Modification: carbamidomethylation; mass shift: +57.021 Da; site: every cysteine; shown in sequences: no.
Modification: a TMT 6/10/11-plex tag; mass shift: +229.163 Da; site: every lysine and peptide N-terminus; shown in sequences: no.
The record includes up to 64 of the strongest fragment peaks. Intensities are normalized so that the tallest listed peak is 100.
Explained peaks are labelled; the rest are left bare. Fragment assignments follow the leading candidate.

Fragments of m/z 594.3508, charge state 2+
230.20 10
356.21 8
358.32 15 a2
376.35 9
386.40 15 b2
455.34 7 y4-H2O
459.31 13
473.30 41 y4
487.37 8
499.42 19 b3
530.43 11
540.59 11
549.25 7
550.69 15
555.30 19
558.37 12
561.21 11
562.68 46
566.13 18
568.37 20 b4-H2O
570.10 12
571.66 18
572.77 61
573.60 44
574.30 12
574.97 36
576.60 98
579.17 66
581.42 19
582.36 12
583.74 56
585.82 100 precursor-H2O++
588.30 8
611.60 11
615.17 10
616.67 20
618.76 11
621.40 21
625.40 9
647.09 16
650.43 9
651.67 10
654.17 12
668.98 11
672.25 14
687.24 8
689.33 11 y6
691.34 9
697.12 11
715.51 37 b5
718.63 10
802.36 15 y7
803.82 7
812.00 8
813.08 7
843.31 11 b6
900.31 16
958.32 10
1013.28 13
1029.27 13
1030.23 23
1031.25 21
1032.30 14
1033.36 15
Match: GVISEQGLR - 99%
Modified residues: only the fixed ones
Calculated monoisotopic mass: 1186.6873 Da
Backbone bonds with an ion: 4 of 8
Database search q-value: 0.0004
Protein match: Nucleolar pre-ribosomal-associated protein 1 (URB1, O60287)
Organism: Homo sapiens
Measured neutral mass: 1186.687 Da

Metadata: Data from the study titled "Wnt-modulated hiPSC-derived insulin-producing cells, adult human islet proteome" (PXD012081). Organism(s): Homo sapiens. Protein digestion was performed with trypsin. Fragmentation: CID; instrument: Orbitrap Fusion. Fragment m/z values are accurate only to about 0.5.